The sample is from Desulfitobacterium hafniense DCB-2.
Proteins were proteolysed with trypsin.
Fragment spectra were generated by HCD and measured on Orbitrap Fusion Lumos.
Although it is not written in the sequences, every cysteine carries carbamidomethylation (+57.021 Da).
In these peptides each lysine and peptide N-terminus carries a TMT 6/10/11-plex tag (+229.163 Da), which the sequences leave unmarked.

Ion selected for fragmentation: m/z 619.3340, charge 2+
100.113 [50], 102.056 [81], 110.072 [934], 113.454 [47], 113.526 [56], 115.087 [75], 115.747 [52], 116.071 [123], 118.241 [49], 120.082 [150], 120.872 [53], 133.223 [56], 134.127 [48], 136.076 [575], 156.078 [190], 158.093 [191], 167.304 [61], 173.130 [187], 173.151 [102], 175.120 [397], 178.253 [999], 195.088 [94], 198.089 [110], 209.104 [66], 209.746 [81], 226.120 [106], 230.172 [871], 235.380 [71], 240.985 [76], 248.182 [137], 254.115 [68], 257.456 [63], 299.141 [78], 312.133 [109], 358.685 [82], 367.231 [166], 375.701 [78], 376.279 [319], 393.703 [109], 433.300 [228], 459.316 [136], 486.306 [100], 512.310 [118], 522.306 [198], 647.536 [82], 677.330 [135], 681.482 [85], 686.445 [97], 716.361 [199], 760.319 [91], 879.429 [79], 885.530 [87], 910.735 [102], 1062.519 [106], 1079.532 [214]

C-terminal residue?
Arginine, symbol R.

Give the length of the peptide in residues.
Number of residues: 8.

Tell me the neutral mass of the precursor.
1236.653 Da, found by subtracting 1.00728 from the m/z and multiplying the difference by 2.

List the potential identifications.
HFSDYLAR [fairly high, 90%]

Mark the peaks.
175.120 [y1] | 522.306 [y4] | 367.231 [b1] | 716.361 [b4] | 358.685 [b4++] | 879.429 [b5] | 158.093 [y1-NH3] | 486.306 [a2] | 110.072 [Imm-H] | 120.082 [Imm-F] | 136.076 [Imm-Y] | 230.172 [intact tag]